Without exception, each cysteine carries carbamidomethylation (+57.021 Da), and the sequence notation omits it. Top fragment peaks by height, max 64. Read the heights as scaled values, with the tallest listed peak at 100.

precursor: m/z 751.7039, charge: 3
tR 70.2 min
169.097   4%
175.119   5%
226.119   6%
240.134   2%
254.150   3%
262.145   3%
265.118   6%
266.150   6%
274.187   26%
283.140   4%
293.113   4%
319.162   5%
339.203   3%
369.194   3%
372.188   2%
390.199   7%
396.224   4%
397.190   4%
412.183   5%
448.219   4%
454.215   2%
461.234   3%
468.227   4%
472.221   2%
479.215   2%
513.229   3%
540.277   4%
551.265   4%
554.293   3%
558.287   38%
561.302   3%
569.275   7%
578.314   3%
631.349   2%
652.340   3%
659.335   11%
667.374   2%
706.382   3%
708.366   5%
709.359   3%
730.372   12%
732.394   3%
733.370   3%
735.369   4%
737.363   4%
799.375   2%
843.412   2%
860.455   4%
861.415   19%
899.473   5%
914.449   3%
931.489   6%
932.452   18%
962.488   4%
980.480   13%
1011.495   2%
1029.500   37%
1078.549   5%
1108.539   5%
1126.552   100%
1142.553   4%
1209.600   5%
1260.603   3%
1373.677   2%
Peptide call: ASLGPQLGAQGM[+15.9949]PPAMATPAAGDK
Confidence: leaning, 65%
Close rivals: ASIGPQLGAQGM[+15.9949]PPAMATPAAGDK - doubtful, 30%
Leucine and isoleucine cannot be told apart here.
Neutral mass: 2252.090 Da
Peak annotations under the best match: internal PA at 169.10, internal PQ at 226.12, internal PAA at 240.13, b(3)-H2O at 254.15, internal PPA at 266.15, internal GPQ at 283.14, y(3) at 319.16, internal PQL at 339.20, y(4)-H2O at 372.19, y(4) at 390.20, internal LGPQ at 396.22, internal PPAM at 397.19, internal PAAGD at 412.18, y(5) at 461.23, internal PPAMA at 468.23, internal PAMAT at 472.22, y(6)-H2O at 540.28, b(6) at 554.29, y(6) at 558.29, internal PPAMAT at 569.28, y(7) at 659.34, b(7) at 667.37, b(8)-H2O at 706.38, y(8) at 730.37, y(9)-H2O at 843.41, y(9) at 861.42, y(19)²⁺ at 914.45, y(10) at 932.45, y(11)-H2O at 1011.50, y(11) at 1029.50, y(12)-H2O at 1108.54, y(12) at 1126.55

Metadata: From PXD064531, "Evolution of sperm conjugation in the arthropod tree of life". Recorded for this sample: organism: Cuerna striata; material: spermatostyles (pooled from several males); extract: SDS-PAGE gel slice, in-gel tryptic digest; fraction: gel slice 3. The protease here was trypsin. Mass spectrometer used: Orbitrap Fusion Lumos.